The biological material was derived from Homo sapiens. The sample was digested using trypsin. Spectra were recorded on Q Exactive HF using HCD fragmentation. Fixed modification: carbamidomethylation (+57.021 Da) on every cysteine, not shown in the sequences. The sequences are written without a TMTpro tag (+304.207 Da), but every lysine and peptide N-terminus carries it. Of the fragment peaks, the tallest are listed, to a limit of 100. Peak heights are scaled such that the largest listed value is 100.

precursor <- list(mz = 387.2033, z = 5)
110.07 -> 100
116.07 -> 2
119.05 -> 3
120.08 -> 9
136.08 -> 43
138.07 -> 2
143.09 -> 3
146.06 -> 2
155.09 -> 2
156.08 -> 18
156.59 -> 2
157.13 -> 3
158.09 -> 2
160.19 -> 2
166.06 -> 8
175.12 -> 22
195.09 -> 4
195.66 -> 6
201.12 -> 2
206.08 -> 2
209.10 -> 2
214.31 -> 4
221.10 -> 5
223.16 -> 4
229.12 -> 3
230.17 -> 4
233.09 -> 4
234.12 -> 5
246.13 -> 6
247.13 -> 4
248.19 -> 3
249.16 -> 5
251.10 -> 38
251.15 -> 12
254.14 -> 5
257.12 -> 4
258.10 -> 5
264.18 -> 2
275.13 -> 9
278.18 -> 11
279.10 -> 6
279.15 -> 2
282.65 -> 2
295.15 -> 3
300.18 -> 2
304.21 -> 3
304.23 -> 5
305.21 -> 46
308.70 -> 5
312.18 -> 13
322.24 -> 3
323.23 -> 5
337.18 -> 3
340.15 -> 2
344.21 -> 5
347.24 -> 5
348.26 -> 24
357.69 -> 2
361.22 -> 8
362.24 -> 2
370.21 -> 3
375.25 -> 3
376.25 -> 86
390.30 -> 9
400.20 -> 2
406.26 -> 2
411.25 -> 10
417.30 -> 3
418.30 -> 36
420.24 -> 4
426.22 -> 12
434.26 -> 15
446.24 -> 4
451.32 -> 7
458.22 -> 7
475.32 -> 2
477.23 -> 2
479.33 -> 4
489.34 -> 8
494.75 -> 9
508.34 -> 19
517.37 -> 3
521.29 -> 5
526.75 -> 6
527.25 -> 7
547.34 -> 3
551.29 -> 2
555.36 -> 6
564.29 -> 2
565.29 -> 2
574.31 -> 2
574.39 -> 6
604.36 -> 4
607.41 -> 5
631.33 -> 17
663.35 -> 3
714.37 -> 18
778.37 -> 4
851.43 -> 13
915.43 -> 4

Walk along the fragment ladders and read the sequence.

A precursor at m/z 387.2033 with charge 5+ means a neutral mass of 1930.980 Da.

From the C-terminus, the y series, with water plus one proton (19.018) as its origin:
y1 175.12: +156.10 = R
y2 312.18: +137.06 = H
y3 411.25: +99.07 = V
y4 574.31: +163.06 = Y
y5 631.33: +57.02 = G
y6 778.37: +147.04 = M(+15.99)
y7 915.43: +137.06 = H
From the final y ion to the full peptide (MH+): 1016.56 = residues not identified by this step

b ladder as read from the N-terminus, with a proton (1.007) as the base:
b1 376.25: +375.24 = A with the terminal +304.21
b2 489.34: +113.09 = L/I
b3 604.36: +115.02 = D

b 604.36 plus y 915.43 differs from the neutral mass plus two protons by 413.20 = residues not identified by this step

From these steps alone: ALD[gap 413.20]HM[+15.9949]GYVHR. Each L may be isoleucine.

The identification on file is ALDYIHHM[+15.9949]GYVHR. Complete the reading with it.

Gap 413.20 -> YIH (413.206)
Whole peptide: calculated 1930.980 Da, measured 1930.980.

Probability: 0.99
Fragment ions: 175.12 = y1, 312.18 = y2, 156.59 = y2++, 411.25 = y3, 574.31 = y4, 631.33 = y5, 778.37 = y6, 915.43 = y7, 458.22 = y7++, 526.75 = y8++, 376.25 = b1, 489.34 = b2, 604.36 = b3, 158.09 = y1-NH3, 295.15 = y2-NH3, 279.15 = y4-NH3++, 714.37 = y6-CH4SO, 851.43 = y7-CH4SO, 426.22 = y7-CH4SO++, 494.75 = y8-CH4SO++, 348.26 = a1, 201.12 = internal LD-CO, 223.16 = internal IH-CO, 229.12 = internal LD, 247.13 = internal HH-CO, 251.10 = internal DY-CO, 251.15 = internal IH, 275.13 = internal HH, 279.10 = internal DY, 400.20 = internal YVH, 110.07 = immonium H, 136.08 = immonium Y, 305.21 = whole tag, 527.25 = y8++ 13C